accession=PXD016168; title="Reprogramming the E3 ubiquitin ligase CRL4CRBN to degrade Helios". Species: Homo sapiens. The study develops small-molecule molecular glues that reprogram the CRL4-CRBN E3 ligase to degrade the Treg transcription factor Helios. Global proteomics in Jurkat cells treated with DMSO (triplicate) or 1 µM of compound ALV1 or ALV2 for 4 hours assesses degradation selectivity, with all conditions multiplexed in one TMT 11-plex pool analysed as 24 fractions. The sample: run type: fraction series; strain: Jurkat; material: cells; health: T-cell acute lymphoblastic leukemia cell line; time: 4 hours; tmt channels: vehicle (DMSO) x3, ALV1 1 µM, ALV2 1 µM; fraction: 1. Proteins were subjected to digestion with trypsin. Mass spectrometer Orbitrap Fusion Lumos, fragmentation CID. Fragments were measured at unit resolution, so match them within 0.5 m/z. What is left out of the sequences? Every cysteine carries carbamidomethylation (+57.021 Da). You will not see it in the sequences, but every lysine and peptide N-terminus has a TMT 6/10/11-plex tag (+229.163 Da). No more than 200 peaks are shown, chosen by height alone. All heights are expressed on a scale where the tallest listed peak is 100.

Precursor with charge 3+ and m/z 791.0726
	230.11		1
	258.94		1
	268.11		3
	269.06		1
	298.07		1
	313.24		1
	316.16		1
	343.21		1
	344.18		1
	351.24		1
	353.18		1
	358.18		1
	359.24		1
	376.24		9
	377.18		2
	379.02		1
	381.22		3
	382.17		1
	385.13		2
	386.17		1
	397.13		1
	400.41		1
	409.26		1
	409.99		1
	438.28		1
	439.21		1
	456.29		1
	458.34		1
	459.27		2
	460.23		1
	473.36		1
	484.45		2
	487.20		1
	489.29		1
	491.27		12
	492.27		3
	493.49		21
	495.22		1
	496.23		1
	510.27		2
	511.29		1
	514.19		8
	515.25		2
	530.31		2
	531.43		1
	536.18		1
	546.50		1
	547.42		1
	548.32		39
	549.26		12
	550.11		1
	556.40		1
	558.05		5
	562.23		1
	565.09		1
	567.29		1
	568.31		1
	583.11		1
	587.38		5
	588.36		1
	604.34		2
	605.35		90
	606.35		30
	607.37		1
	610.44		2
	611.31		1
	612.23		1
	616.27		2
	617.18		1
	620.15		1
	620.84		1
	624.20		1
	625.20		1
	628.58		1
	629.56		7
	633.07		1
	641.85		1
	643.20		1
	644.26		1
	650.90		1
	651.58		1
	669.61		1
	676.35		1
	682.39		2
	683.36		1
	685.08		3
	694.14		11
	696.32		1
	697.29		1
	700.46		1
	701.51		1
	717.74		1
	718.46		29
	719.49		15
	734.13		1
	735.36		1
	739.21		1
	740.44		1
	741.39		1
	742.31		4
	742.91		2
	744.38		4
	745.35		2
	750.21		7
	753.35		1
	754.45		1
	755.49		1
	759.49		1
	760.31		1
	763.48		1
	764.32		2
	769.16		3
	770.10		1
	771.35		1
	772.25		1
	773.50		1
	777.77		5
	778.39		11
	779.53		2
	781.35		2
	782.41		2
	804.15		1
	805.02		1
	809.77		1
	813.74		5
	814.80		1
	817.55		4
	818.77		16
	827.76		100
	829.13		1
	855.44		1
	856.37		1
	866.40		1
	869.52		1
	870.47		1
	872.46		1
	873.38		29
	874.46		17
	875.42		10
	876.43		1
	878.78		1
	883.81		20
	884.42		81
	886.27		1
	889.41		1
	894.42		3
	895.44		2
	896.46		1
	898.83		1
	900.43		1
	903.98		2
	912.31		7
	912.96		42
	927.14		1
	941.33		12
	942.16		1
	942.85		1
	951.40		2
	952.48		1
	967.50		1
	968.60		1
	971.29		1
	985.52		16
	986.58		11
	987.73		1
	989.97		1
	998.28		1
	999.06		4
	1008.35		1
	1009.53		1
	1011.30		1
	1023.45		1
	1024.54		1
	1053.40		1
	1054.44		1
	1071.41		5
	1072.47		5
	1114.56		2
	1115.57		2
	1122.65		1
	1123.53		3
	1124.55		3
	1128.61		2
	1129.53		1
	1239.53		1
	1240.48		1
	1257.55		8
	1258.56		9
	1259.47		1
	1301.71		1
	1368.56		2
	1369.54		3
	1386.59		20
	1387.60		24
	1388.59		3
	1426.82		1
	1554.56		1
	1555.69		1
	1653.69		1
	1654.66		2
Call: QEEQEPTGEEPAVLGGDK (0.99)
PTMs: only the fixed ones
Formula: C95[13C]8H165N23[15N]2O38
Theoretical neutral mass: 2370.1956 Da
Share of listed intensity explained: 69%
Protein match: DNA oxidative demethylase ALKBH2 (ALKBH2, Q6NS38)
Position in protein: 17-34
Fragment matches: 376.24 [y_1+], 377.18 [y_1+ M+1], 459.27 [a_2+], 491.27 [y_2+], 492.27 [y_2+ M+1], 493.49 [y_8++], 530.31 [y_3-H2O+], 531.43 [y_3-H2O+ M+1], 548.32 [y_3+], 549.26 [y_3+ M+1], 558.05 [y_9++], 587.38 [y_4-H2O+], 588.36 [y_4-H2O+ M+1], 605.35 [y_4+], 606.35 [y_4+ M+1], 629.56 [b_9++], 694.14 [b_10++], 718.46 [y_5+], 719.49 [y_5+ M+1], 742.31 [b_11++], 744.38 [b_4+], 745.35 [b_4+ M+1], 777.77 [b_12++], 817.55 [y_6+], 818.77 [b_13-H2O++ or b_13-NH3++], 827.76 [b_13++], 873.38 [b_5+], 874.46 [b_5+ M+1], 884.42 [b_14++], 941.33 [b_16++], 985.52 [y_8+], 986.58 [y_8+ M+1], 1071.41 [b_7+], 1114.56 [y_9+], 1115.57 [y_9+ M+1], 1257.55 [b_9+], 1368.56 [b_10-H2O+], 1369.54 [b_10-NH3+], 1386.59 [b_10+]